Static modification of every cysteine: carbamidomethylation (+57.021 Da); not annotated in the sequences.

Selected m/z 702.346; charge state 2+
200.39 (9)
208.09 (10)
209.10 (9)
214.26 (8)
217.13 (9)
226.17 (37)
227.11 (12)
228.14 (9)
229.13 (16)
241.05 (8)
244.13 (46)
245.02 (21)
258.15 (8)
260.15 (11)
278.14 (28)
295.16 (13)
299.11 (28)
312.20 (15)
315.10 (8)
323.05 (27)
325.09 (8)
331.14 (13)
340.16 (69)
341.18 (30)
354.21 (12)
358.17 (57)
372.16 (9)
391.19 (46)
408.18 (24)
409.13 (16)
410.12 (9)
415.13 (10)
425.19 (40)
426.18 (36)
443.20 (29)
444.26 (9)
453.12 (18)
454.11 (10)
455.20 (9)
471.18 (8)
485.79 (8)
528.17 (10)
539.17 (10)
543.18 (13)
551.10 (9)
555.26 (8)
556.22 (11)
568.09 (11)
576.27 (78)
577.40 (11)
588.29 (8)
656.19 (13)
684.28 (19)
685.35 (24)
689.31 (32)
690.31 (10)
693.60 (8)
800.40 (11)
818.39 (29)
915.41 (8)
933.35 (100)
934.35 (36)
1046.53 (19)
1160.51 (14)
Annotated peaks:
- 278.14: y2
- 391.19: y3
- 576.27: y5
- 689.31: y6
- 818.39: y7
- 933.35: y8
- 1046.53: y9
- 1160.51: y10
- 244.13: b2
- 358.17: b3
- 471.18: b4
- 260.15: y2-H2O
- 800.40: y7-H2O
- 915.41: y8-H2O
- 340.16: b3-H2O
- 453.12: b4-H2O
- 443.20: a4
- 577.40: y5 isotope
- 690.31: y6 isotope
- 934.35: y8 isotope
Candidate peptides:
#1 ENNIDEIGQLMK - secure, 99%
Mods: none; Formula: C58H98N16O22S; Monoisotopic mass: 1402.6762 Da; Cleavages seen: 8 of 11; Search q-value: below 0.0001; Protein: Galactokinase (galK, P39574); Precursor neutral mass: 1402.677 Da

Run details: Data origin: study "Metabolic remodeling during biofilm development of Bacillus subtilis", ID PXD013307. Organism of origin: Bacillus subtilis subsp. subtilis NCIB 3610 = ATCC 6051 = DSM 10. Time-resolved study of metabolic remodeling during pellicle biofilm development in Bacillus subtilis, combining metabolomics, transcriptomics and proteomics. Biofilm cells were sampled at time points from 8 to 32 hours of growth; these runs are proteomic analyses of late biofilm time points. The sample: strain: NCIB 3610; material: pellicle biofilm cells; time: 32 h. For digestion, trypsin was used. Spectra were acquired by HCD fragmentation. Expect fragment mass errors of up to 0.5 m/z.